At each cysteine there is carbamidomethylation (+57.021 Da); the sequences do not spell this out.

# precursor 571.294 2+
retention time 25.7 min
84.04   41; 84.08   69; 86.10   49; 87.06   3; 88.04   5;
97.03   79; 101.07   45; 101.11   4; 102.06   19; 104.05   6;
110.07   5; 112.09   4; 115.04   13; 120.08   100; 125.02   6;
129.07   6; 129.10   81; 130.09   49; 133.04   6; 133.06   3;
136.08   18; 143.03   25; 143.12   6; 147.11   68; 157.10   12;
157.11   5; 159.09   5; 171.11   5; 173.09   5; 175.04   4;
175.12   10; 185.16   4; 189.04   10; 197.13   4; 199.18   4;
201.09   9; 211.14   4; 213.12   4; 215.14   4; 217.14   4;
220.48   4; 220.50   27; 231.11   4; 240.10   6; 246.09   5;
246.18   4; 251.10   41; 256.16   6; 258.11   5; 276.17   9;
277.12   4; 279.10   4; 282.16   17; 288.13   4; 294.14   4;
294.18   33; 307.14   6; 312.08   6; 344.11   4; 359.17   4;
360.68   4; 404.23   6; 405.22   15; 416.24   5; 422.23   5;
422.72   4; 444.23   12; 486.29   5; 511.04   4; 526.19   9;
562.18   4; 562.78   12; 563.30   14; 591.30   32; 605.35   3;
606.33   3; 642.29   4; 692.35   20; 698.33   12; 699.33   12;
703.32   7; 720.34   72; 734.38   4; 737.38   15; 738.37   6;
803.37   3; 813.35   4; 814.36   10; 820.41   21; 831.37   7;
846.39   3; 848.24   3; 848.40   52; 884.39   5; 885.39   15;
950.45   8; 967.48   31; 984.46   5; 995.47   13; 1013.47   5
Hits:
- RTWFEQFK (prob. 0.99)
Bond coverage: 5 of 7
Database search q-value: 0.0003
From protein: Membrane associated histidine-rich protein 1 (PF3D7_1370300, C0H5L9)
Taxon: Plasmodium falciparum
Neutral mass: 1140.573 Da
Assignments:
y1: 147.11
y2: 294.18
b3: 444.23
b4: 591.30
b5: 720.34
b5++: 360.68
b6: 848.40
b7: 995.47
y1-H2O: 129.10
y1-NH3: 130.09
y2-H2O: 276.17
y3-H2O: 404.23
y3-NH3: 405.22
b5-NH3: 703.32
b6-NH3: 831.37
a3: 416.24
a5: 692.35
a6: 820.41
a7: 967.48
prec-NH3++: 562.78
E-H2O immonium: 84.04
K-NH3 immonium: 84.08
Q immonium: 101.07
K immonium: 101.11
E immonium: 102.06
R-NH3 immonium: 112.09
F immonium: 120.08
W immonium: 159.09

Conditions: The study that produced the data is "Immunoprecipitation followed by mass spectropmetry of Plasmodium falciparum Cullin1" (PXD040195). Species sampled: Plasmodium falciparum 3D7. The sample: material: parasite lysate (asexual erythrocytic stages); genotype: GFP-expressing control; treatment: GFP-Trap immunoprecipitation; time: asynchronous culture; medium: RPMI 1640-albumax with human erythrocytes; extract: GFP-Trap eluate, in-gel tryptic digest. Digestion protease: trypsin. Acquisition: HCD on Q Exactive HF.